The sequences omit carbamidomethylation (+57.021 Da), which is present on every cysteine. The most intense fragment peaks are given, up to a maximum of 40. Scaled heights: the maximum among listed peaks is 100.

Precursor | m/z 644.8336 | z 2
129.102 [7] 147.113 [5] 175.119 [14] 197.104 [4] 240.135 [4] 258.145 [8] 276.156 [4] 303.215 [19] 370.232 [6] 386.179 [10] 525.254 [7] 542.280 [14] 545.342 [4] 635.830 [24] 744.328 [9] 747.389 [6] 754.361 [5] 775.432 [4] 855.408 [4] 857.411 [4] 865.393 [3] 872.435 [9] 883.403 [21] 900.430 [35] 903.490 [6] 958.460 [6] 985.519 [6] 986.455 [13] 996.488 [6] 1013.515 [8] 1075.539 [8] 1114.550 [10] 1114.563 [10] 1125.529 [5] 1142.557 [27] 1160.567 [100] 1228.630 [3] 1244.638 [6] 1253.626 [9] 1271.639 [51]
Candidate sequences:
#1 RGRGDQTEIEK, 0.85
#2 GRGDQTEIEKR, 0.10
More than one peptide fits the precursor and some of the fragments.
PTMs: none
Chemical formula: C51H89N19O20
Calculated monoisotopic mass: 1287.6531 Da
Error: -0.4 ppm
Precursor neutral mass: 1287.653 Da
Cleavage: one end was not made by the enzyme
Peak annotations (top candidate):
900.430,b8
1142.557,b10
635.830,precursor-H2O^2
883.403,b8-NH3
542.280,b5
1114.563,a10
1114.550,y10-H2O
386.179,internal GRGD
872.435,a8
1013.515,b9
1075.539,y9
258.145,y2-H2O
129.102,y1-H2O
525.254,b5-NH3
747.389,y6
370.232,b3
985.519,a9
996.488,b9-NH3
1125.529,b10-NH3
147.113,y1
754.361,b7-NH3
276.156,y2
197.104,b2-NH3

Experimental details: Sample species: Caenorhabditis elegans. Enzyme used for proteolysis: chymotrypsin.